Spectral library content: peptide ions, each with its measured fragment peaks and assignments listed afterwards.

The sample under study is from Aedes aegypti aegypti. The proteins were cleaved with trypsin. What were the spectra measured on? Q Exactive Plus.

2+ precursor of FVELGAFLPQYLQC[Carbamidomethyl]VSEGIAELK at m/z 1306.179
120.081: 9 = immonium F
126.055: 17
138.055: 13
144.065: 11
186.076: 13
204.086: 24
219.149: 8 = a2
247.144: 9 = b2
260.196: 4 = y2
276.134: 6 = int. GAF
353.181: 5
376.187: 12 = b3
389.223: 6
460.276: 8 = y4
500.251: 8
518.257: 7
572.309: 6
589.335: 5 = a6
617.329: 15 = b6
630.403: 6
651.313: 5
665.328: 5
685.393: 5
730.414: 6
736.402: 6 = a7
764.396: 18 = b7
846.458: 15 = y8
867.938: 11 = y15(2+)
877.480: 7 = b8
889.423: 5
945.523: 5 = y9
1105.546: 12 = y10
1233.612: 9 = y11
1275.603: 7
1346.690: 11 = y12
1509.759: 9 = y13
1734.873: 100 = y15
1847.959: 14 = y16
1995.031: 8 = y17
2123.085: 5 = y19
Probability: 99%

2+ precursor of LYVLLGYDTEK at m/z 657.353
110.072: 7
120.081: 27
126.055: 19
129.102: 7 = y1-H2O
130.065: 6
136.076: 63 = immonium Y
138.055: 15
144.065: 15
147.113: 8 = y1
175.119: 7
185.165: 10 = int. VL-CO
186.075: 11
199.181: 5 = int. LL-CO
204.087: 8
213.160: 12 = int. VL
227.175: 7 = int. LL
235.144: 6 = int. YV-CO
249.160: 87 = a2
255.145: 4
258.144: 6 = y2-H2O
263.139: 11 = int. YV
271.151: 6
272.172: 7
276.155: 7 = y2
277.155: 100 = b2
326.245: 5 = int. VLL
376.223: 42 = b3
377.200: 18 = y3
390.239: 5
482.308: 17
489.309: 6 = b4
492.228: 15 = y4
552.324: 5
655.292: 9 = y5
694.301: 5 = y6-H2O
712.313: 66 = y6
825.398: 58 = y7
938.480: 48 = y8
1037.549: 43 = y9
1200.616: 6 = y10
Probability: 99%

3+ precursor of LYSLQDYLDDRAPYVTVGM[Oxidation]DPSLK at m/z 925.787
101.071: 6 = immonium Q
136.076: 67 = immonium Y
147.112: 7 = y1
173.128: 16 = int. SL-CO
201.123: 11 = int. SL
244.092: 6 = int. QD
249.159: 77 = a2
251.102: 7 = int. YS
260.197: 7 = y2
261.124: 5 = int. PY
277.154: 38 = b2
329.181: 6 = int. SLQ
346.175: 32 = b3-H2O
364.186: 28 = b3
426.269: 7 = y4-H2O
444.281: 100 = y4
459.259: 6 = b4-H2O
699.364: 9 = y7-CH4SO
763.363: 22 = y7
775.406: 5 = y14(2+)
832.917: 12 = y15(2+)
862.429: 9 = y8
890.430: 7 = y16(2+)
899.481: 8 = y9-CH4SO
946.971: 9 = y17(2+)
963.479: 18 = y9
996.503: 10 = b8
1028.504: 15 = y18(2+)
1054.018: 10 = y19-CH4SO(2+)
1062.553: 7 = y10
1086.018: 19 = y19(2+)
1109.531: 6
1118.047: 8 = y20-CH4SO(2+)
1141.539: 10 = y20-NH3(2+)
1150.047: 12 = y20(2+)
1177.553: 5
1206.591: 7 = y21(2+)
1218.113: 13 = y22-CH4SO(2+)
1250.114: 19 = y22(2+)
1322.664: 6 = y12
Probability: 99%

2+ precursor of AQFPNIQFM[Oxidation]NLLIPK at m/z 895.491
120.081: 24 = immonium F
129.102: 12 = y1-H2O
147.113: 11 = y1
183.076: 16 = b2-NH3
199.107: 9
200.103: 79 = b2
212.103: 20 = int. PN
226.155: 12 = y2-H2O
227.102: 27
243.134: 6
244.165: 100 = y2
245.129: 5 = int. FP
325.186: 10 = int. PNI
326.169: 8
347.171: 11 = b3
357.249: 12 = y3
359.171: 5 = int. FPN
374.171: 6
453.245: 8 = int. PNIQ
488.247: 11
520.288: 5
600.314: 6 = int. PNIQF
633.268: 5
722.403: 7 = y12(2+)
749.395: 8
763.381: 5
878.434: 4
957.456: 5
974.476: 7
975.487: 55
991.566: 6 = y8
1032.496: 5
1070.533: 6
1074.558: 5
1087.557: 7
1119.624: 9 = y9
1200.643: 7
1300.652: 13
1379.803: 6 = y12-CH4SO
1443.801: 8 = y12
Probability: 99%